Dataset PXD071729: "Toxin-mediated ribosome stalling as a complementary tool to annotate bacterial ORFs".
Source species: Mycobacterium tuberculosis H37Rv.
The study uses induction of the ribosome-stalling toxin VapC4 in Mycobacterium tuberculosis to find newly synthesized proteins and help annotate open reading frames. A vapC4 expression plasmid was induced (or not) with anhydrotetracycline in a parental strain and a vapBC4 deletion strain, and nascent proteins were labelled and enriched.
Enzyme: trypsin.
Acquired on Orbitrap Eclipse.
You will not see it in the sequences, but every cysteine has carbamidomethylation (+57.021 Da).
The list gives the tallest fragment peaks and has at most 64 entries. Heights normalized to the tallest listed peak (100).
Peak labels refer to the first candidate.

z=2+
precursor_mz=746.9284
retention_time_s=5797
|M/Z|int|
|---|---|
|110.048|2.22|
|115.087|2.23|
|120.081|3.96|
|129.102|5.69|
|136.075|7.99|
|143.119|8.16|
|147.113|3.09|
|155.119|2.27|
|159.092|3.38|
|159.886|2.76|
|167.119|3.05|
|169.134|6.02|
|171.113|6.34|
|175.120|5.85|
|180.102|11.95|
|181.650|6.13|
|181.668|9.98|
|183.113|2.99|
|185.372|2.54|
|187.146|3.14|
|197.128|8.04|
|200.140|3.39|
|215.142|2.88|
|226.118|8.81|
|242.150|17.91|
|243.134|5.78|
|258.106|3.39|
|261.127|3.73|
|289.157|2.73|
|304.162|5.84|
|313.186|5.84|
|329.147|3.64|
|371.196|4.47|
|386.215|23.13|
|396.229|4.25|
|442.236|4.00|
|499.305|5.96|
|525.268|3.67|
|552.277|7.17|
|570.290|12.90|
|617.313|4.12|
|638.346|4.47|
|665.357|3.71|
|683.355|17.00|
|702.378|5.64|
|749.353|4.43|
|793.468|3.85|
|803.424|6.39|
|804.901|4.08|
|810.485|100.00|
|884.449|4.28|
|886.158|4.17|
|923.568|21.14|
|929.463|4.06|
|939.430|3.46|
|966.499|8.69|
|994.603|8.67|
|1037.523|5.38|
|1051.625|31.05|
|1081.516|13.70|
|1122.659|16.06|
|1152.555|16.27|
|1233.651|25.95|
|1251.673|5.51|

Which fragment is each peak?
175.12 y1 | 289.16 y3 | 386.22 y4 | 499.31 y5 | 810.49 y8 | 923.57 y9 | 994.60 y10 | 1051.63 y11 | 1122.66 y12 | 242.15 b3 | 371.20 b4 | 442.24 b5 | 570.29 b7 | 793.47 y8-NH3 | 552.28 b7-H2O | 665.36 b8-H2O | 243.13 int. LE | 313.19 int. AGAL | 329.15 int. EAGA

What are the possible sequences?
GALEAGALPTLLPGGR
Confidence in the match: 99%
Not ruled out: none in contention

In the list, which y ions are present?
y1, y3, y4, y5, y8, y9, y10, y11 and y12.

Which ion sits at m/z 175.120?
The m/z 175.120 peak is y1, meaning the last residue (R), charge 1+.